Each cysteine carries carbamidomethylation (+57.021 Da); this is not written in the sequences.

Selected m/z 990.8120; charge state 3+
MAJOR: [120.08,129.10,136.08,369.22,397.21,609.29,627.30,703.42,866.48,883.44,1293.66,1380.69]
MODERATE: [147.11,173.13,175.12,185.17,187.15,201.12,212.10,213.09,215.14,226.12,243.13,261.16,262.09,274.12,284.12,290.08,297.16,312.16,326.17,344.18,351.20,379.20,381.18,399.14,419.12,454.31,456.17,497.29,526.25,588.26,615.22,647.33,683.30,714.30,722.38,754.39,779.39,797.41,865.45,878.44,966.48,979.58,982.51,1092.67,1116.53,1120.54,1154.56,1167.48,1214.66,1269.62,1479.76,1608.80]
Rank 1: (-17.03)-QATLETLGYLCEEVSPDVVEQEHVNK [confident]
Calculated mass: 2969.3964 Da; Error: +6.0 ppm; Intensity explained: 58%; Bonds covered: 15 of 25; Organism: Arabidopsis thaliana; Measured neutral mass: 2969.414 Da
Peak identities:
y(1) 147.11
y(2) 261.16
y(4) 497.29
y(6) 754.39
y(7) 883.44
y(8) 982.51
y(11) 1293.66
y(11)²⁺ 647.33
y(12) 1380.69
y(13) 1479.76
y(14) 1608.80
b(3) 284.12
b(4) 397.21
b(5) 526.25
b(6) 627.30
b(8) 797.41
y(1)-H2O 129.10
b(4)-H2O 379.20
b(6)-H2O 609.29
b(7)-H2O 722.38
a(4) 369.22
int. TL-CO 187.15
int. PD 213.09
int. TL 215.14
int. LE 243.13
int. CE-CO 262.09
int. LC 274.12
int. CE 290.08
int. PDV 312.16
int. TLE-H2O 326.17
int. TLE 344.18
immonium Y 136.08

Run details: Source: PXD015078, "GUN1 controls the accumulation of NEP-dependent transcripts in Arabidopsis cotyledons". Sample from Arabidopsis thaliana. Recorded for this sample: strain: Col-0; genotype: wild type; material: seedlings (cotyledons); treatment: lincomycin; time: 6 days after sowing; extract: soluble protein fraction. Protein digestion was performed with trypsin. Instrument | Q Exactive.